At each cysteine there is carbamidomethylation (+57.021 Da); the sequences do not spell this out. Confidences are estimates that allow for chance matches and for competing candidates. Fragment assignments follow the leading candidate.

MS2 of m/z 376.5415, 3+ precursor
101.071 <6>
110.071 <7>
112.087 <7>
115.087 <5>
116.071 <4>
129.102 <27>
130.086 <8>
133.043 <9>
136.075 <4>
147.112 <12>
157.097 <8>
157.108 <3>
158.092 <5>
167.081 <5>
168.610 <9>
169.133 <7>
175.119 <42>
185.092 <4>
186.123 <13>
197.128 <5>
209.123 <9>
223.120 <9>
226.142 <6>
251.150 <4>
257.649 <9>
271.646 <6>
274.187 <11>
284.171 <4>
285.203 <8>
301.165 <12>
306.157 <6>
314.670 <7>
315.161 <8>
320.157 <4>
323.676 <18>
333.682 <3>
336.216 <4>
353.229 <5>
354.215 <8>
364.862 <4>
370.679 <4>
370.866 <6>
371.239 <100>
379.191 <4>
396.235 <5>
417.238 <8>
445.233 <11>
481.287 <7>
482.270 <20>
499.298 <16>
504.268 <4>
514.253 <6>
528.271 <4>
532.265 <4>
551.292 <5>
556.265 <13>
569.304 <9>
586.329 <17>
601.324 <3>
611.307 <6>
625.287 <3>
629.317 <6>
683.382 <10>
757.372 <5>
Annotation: 101.071 immonium Q; 112.087 immonium R-17; 133.043 immonium C(cam); 157.097 internal PS-28; 157.108 y1-18; 158.092 y1-17; 167.081 internal PS-18; 169.133 internal PV-28; 175.119 y1; 185.092 internal PS; 186.123 y3(2+); 197.128 internal PV; 223.120 b3(2+); 271.646 b4(2+); 274.187 y2; 285.203 b2; 306.157 b5-18(2+); 315.161 b5(2+); 333.682 y6-17(2+); 353.229 y3-18; 354.215 y3-17; 370.679 b6-17(2+); 370.866 precursor-17(3+); 371.239 y3; 379.191 b6(2+); 417.238 a3; 445.233 b3; 481.287 y4-18; 482.270 y4-17; 499.298 y4; 569.304 y5-17; 586.329 y5; 601.324 a5; 611.307 b5-18; 629.317 b5; 683.382 y6; 757.372 b6
Ranking:
1) RKCPSQPVR: 0.99
Modified residues: only the fixed ones | Chemical formula: C46H82N18O13S | Bonds covered: 7 of 8 | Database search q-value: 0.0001 | From protein: Procollagen C-endopeptidase enhancer 1 (PCOLCE, Q15113) | Protein positions: 435-443 | Protein's organism: Homo sapiens | Order taken from the database: R1-K2

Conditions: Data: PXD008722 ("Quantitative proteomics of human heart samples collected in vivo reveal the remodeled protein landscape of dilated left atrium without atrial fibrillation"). Sample organism: Homo sapiens. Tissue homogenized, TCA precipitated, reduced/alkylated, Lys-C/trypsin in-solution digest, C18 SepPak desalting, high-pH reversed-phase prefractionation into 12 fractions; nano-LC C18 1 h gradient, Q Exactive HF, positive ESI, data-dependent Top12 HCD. Sample details: material: right atrium biopsy; clinical group: mitral valve regurgitation; fraction: 2. Protease: trypsin. Peptide fragmentation: HCD.